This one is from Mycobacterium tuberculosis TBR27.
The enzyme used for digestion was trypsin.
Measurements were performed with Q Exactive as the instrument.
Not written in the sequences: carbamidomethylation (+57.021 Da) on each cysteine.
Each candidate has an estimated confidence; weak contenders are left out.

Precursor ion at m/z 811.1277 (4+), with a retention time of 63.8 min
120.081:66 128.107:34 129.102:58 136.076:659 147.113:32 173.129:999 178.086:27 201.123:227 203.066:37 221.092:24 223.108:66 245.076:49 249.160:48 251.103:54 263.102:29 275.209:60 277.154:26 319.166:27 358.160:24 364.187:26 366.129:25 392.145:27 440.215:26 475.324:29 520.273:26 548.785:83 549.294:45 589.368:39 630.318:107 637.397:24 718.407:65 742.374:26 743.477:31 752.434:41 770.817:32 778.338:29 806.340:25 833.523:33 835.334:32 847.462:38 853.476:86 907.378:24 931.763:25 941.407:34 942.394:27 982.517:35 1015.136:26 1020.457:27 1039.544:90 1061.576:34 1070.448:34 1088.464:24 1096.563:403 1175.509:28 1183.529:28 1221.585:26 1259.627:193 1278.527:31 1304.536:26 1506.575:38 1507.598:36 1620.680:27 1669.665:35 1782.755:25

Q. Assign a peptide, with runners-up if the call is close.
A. SLYSDSFYTREEFDELYGGETYNTVKK
Confidence: 0.99

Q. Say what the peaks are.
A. 147.11 [y1] | 275.21 [y2] | 475.32 [y4] | 589.37 [y5] | 752.43 [y6] | 853.48 [y7] | 982.52 [y8] | 1039.54 [y9] | 520.27 [y9^2] | 1096.56 [y10] | 548.79 [y10^2] | 1259.63 [y11] | 630.32 [y11^2] | 1221.59 [y20^2] | 201.12 [b2] | 364.19 [b3] | 129.10 [y1-18] | 742.37 [y13-18^2] | 173.13 [a2] | 203.07 [internal SD] | 221.09 [internal YG] | 223.11 [internal YS-28] | 245.08 [internal DE] | 249.16 [internal LY-28] | 251.10 [internal YS] | 263.10 [internal FD] | 277.15 [internal LY] | 358.16 [internal DEL] | 366.13 [internal YSD] | 392.15 [internal EFD] | 120.08 [imm(F)] | 136.08 [imm(Y)] | 549.29 [y10^2 iso1]

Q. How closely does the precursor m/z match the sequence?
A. Calc. m/z 811.1267, error +1.3 ppm.